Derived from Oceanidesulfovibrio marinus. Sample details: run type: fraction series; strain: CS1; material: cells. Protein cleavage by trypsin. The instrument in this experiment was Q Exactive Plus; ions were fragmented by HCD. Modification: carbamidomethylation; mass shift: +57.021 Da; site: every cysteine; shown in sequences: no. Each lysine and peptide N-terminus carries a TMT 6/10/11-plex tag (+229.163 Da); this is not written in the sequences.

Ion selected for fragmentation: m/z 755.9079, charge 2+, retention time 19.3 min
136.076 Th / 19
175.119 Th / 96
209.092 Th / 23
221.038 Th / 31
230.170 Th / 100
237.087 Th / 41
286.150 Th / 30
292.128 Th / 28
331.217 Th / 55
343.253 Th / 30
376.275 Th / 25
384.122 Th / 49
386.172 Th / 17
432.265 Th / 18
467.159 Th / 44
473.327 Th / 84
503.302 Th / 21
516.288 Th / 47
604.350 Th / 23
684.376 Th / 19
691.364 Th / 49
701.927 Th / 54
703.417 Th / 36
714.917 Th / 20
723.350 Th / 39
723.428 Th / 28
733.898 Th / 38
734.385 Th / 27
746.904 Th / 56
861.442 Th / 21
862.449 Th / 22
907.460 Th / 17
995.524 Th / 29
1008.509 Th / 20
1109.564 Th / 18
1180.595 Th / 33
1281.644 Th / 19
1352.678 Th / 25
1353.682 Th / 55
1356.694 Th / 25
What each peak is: 136.076 -> immonium Y, 175.119 -> y1, 230.170 -> cleaved tag, 286.150 -> y2-17, 331.217 -> b1, 432.265 -> b2, 503.302 -> b3, 516.288 -> y4, 604.350 -> b4, 703.417 -> b5, 746.904 -> prec-18^2+, 907.460 -> y7, 995.524 -> b7, 1008.509 -> y8, 1109.564 -> b8, 1180.595 -> y10
Peptide call: TTATVYENVQR [high, 99%]
Modified residues: only the fixed ones
Chemical formula: C62[13C]4H108N17[15N]O22
Calculated monoisotopic mass: 1509.7990 Da
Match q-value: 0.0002
Protein: Uncharacterized protein (DQK91_08415, A0A6P1ZKZ8)
Organism: Oceanidesulfovibrio marinus